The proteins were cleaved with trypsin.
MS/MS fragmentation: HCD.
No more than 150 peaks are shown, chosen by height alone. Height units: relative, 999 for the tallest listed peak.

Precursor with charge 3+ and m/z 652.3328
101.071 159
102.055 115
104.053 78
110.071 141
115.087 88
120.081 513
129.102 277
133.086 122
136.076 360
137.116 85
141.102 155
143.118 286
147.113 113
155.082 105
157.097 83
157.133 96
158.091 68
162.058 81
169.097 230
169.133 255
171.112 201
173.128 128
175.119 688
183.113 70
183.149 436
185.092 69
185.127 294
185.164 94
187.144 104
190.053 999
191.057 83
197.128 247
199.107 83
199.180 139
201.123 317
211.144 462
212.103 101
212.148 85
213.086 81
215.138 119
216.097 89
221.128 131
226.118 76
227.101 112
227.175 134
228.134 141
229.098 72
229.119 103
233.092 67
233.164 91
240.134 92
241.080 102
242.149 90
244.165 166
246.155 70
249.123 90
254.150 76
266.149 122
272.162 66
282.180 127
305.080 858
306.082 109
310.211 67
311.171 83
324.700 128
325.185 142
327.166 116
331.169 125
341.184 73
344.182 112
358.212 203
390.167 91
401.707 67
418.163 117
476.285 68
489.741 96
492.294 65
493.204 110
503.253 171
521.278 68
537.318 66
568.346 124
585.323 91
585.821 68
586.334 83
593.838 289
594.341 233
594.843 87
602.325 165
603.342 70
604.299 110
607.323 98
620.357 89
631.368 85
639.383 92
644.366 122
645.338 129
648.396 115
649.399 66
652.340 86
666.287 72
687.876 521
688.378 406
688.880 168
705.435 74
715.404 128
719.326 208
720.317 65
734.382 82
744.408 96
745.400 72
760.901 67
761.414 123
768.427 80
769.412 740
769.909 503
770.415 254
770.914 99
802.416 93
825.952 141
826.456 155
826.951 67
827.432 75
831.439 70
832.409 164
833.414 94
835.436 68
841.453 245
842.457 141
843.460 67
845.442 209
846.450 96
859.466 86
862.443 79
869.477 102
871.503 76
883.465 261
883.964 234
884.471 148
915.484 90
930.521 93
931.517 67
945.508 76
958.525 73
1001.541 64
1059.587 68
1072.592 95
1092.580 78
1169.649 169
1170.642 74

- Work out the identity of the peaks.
  175.119 -> y1+ +R, 246.155 -> y2+ +A, 492.294 -> y4+ +FV, 648.396 -> y5+ +R, 324.700 -> y5++, 593.838 -> y11++, 644.366 -> y12++ +T, 687.876 -> y13++ +S, 769.412 -> y14++ +Y, 825.952 -> y15++ +L, 883.465 -> y16++ +D, 190.053 -> b1+ +(ac)-M(ox), 305.080 -> b2+ +D, 418.163 -> b3+ +L, 158.091 -> y1-NH3+, 631.368 -> y5-NH3+, 930.521 -> y8-NH3+, 1072.592 -> y10-NH3+, 1169.649 -> y11-NH3+, 585.323 -> y11-NH3++, 760.901 -> y14-NH3++, 241.080 -> b2-CH4SO+, 162.058 -> a1+, 390.167 -> a3+, 240.134 -> int. PAA, 311.171 -> int. PAAA, 341.184 -> int. TPAA, 104.053 -> immonium M, 120.081 -> immonium F, 136.076 -> immonium Y, 191.057 -> b1+ 13C, 306.082 -> b2+ 13C, 585.821 -> y11-NH3++ 13C, 594.341 -> y11++ 13C, 594.843 -> y11++ 13C2, 649.399 -> y5+ 13C, 688.378 -> y13++ 13C, 688.880 -> y13++ 13C2, 769.909 -> y14++ 13C, 770.415 -> y14++ 13C2, 770.914 -> y14++ 13C3, 826.456 -> y15++ 13C, 826.951 -> y15++ 13C2, 883.964 -> y16++ 13C, 884.471 -> y16++ 13C2, 931.517 -> y8-NH3+ 13C

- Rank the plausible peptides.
  (ac)-M(ox)DLYSTPAAALDRFVAR
Confidence in the match: very likely, 90%
Not ruled out: none

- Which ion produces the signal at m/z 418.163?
  Identity of m/z 418.163: b3+ - the first 3 residues (MDL), charge 1+.

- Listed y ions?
  y1, y2, y4, y5, y11, y12, y13, y14, y15 and y16.

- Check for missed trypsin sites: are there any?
  No cut occurred after R13, so the count is 1.